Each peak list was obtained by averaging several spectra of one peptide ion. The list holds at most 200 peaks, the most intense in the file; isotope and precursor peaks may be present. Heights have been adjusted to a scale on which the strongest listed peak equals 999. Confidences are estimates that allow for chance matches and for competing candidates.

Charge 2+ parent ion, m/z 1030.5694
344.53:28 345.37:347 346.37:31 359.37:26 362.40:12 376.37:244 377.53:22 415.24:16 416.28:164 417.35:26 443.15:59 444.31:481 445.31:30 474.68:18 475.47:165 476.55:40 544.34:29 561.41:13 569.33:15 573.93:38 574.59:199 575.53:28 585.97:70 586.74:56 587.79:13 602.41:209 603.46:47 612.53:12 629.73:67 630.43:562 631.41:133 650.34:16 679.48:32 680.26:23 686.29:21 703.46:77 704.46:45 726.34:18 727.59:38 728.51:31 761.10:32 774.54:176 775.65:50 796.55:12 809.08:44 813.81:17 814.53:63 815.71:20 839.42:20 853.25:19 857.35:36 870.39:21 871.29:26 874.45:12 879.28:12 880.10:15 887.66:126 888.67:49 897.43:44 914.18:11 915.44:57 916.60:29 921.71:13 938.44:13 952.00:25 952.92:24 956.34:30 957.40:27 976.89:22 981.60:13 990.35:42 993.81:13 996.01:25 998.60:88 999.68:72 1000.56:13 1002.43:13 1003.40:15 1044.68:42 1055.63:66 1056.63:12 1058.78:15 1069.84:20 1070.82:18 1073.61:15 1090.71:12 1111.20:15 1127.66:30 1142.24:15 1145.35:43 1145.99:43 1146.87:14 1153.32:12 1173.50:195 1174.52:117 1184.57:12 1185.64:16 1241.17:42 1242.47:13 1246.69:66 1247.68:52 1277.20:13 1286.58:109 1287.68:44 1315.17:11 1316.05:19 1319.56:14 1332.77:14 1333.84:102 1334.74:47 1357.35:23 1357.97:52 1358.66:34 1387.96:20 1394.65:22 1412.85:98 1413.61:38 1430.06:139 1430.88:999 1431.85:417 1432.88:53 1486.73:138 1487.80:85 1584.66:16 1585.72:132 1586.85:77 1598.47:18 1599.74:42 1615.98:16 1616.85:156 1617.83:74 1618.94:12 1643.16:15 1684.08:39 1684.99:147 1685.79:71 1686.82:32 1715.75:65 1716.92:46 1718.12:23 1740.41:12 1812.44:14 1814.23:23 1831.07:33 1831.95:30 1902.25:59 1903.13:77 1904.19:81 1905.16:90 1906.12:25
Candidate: [+229.1629]-DVWPSTEEIAEVVK[+229.1629]
Reliability: 99%
PTMs: a TMT 6/10/11-plex tag on the N-terminus and a TMT 6/10/11-plex tag on K14 | Elemental formula: C88[13C]8H152N18[15N]2O29 | Intensity explained: 65% | Bonds covered: 13 of 13
Labelled peaks: y11+ at 1430.88 | b3+ at 630.43 | b2+ at 444.31 | y11+ iso1 at 1431.85 | b1+ at 345.37 | y1+ at 376.37 | a3+ at 602.41 | y3+ at 574.59 | b8+ at 1173.50 | y5+ at 774.54 | y2+ at 475.47 | a2+ at 416.28 | y12+ at 1616.85 | b13+ at 1684.99 | b11+ at 1486.73 | b3+ iso1 at 631.41 | y6+ at 887.66 | b8+ iso1 at 1174.52 | y10+ at 1333.84 | y11-H2O+ at 1412.85 | y7-H2O+ at 998.60 | b11+ iso1 at 1487.80 | y4+ at 703.46 | y12+ iso1 at 1617.83 | b13+ iso1 at 1685.79 | b5+ at 814.53 | b6+ at 915.44 | y5+ iso1 at 775.65 | y6+ iso1 at 888.67 | y10+ iso1 at 1334.74 | y4+ iso1 at 704.46 | y12++ at 809.08 | b7+ at 1044.68 | y2+ iso1 at 476.55 | b4+ at 727.59 | b2+ iso1 at 445.31 | y8-H2O+ at 1127.66 | b6+ iso1 at 916.60 | y3+ iso1 at 575.53 | y1-NH3+ at 359.37 | y1+ iso1 at 377.53 | b5+ iso1 at 815.71

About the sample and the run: This sample is of Zea mays origin. Fragmentation: CID. Fragment tolerance: 0.5 m/z.